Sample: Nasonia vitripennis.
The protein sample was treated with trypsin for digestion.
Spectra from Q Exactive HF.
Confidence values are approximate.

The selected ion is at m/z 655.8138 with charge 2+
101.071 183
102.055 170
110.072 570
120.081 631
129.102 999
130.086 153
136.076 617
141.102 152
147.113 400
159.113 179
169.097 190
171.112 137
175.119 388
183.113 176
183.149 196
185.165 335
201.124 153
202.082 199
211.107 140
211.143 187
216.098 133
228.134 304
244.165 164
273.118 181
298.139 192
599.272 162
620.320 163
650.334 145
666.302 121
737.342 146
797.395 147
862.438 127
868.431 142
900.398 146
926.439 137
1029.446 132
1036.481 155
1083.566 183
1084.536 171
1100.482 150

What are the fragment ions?
175.119 y1 +R, 666.302 y5, 737.342 y6 +A, 900.398 y7 +Y, 1029.446 y8 +E, 1100.482 y9 +A, 599.272 y10++ +P, 211.143 b2 +LP, 1036.481 y9-CH4SO, 183.149 a2, 298.139 int. PAE, 102.055 immonium E, 136.076 immonium Y

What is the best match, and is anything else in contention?
#1 LPAEYATWM(ox)GR (confidence 0.99)
Probably mixed in: SGGAIEFGSAM(ox)LR (2+, m/z 656.32): 202.082 b3, 273.118 b4, 797.395 y7, 926.439 y8